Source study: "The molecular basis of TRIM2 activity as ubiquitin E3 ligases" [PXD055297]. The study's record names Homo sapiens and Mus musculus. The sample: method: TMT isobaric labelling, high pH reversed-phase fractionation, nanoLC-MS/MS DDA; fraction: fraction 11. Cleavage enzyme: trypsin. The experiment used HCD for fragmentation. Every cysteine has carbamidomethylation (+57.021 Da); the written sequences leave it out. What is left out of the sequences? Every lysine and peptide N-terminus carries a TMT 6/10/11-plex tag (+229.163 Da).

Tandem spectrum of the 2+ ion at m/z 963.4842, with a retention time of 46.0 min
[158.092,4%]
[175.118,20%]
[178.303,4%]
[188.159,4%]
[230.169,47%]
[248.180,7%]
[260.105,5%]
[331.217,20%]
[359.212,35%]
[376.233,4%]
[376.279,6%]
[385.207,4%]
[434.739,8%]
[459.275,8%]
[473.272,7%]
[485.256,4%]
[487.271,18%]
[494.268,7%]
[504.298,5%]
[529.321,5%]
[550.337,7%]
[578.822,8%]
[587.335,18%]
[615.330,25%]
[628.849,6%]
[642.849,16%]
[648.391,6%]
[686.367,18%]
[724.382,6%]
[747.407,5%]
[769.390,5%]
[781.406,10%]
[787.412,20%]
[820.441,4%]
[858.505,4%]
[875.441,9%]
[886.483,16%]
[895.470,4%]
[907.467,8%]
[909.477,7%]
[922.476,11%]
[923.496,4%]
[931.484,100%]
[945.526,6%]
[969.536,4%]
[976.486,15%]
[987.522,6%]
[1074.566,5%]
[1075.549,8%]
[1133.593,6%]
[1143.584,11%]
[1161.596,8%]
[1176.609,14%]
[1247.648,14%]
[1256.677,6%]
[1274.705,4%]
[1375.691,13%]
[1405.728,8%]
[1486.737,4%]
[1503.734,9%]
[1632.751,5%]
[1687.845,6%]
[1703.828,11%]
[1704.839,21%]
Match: EQQATVTSSIMQAM[+15.9949]R
How sure: 55%
Close rivals: EQQATVTSSIM[+15.9949]QAMR (40%)
The fragments leave the site open.
Precursor neutral mass: 1924.954 Da
Assigned peaks (first sequence): y1 175.118 | b1 359.212 | b2 487.271 | b3 615.330 | b4 686.367 | b5 787.412 | b6 886.483 | b7 987.522 | b8 1074.566 | b9 1161.596 | b11 1405.728 | y1-NH3 158.092 | y8-CH4SO 875.441 | y9-CH4SO 976.486 | y10-CH4SO 1075.549 | y11-CH4SO 1176.609 | y12-CH4SO 1247.648 | y13-CH4SO 1375.691 | b9-H2O 1143.584 | b10-H2O 1256.677 | b14-CH4SO 1687.845 | a1 331.217 | a2 459.275 | a3 587.335 | a9 1133.593 | precursor-CH4SO++ 931.484 | intact tag 230.169